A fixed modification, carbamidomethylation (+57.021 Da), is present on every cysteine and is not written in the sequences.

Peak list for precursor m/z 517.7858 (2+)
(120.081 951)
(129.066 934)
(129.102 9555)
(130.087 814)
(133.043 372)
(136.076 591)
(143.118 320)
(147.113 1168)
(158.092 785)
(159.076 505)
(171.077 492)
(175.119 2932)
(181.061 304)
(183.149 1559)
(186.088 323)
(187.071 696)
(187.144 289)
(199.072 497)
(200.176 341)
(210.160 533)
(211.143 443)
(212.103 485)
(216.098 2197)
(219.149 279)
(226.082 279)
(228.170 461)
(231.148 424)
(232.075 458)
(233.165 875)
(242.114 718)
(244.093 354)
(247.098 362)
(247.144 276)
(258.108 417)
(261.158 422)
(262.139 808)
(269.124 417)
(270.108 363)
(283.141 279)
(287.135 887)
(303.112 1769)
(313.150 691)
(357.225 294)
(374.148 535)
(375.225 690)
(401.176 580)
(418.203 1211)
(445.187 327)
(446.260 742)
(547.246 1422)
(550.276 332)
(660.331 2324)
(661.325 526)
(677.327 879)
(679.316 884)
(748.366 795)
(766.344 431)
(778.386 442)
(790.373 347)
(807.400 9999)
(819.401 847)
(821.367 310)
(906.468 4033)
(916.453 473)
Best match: KVFIENER
Certainty: secure
Could also be: nothing close
Modifications: none
Formula: C46H75N13O14
Calculated mass: 1033.5556 Da
Precursor mass error: +1.4 ppm
Matched intensity: 49%
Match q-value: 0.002
From protein: Mucin-2 (Fcgbpl1, E9PVG8)
Protein's organism: Mus musculus
Neutral mass: 1033.557 Da
Order taken from the database: N6-E7
Assignments: 120.081 [immonium F], 158.092 [y1-NH3], 175.119 [y1], 200.176 [a2], 210.160 [b2-H2O], 211.143 [b2-NH3], 216.098 [internal-EN-CO], 219.149 [internal-VF-CO], 226.082 [internal-EN-H2O], 228.170 [b2], 233.165 [internal-FI-CO], 244.093 [internal-EN], 247.144 [internal-VF], 261.158 [internal-FI], 287.135 [y2-NH3], 357.225 [b3-H2O], 401.176 [y3-NH3], 418.203 [y3], 547.246 [y4], 660.331 [y5], 790.373 [y6-NH3], 807.400 [y6], 906.468 [y7]

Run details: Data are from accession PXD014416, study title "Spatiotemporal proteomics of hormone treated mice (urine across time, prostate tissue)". Sample from Mus musculus. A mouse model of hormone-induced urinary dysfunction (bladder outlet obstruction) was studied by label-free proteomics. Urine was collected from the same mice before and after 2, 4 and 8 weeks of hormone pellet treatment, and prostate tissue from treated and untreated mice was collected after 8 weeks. Protein cleavage by trypsin. The fragmentation method was HCD, and the measurements were made on Q Exactive.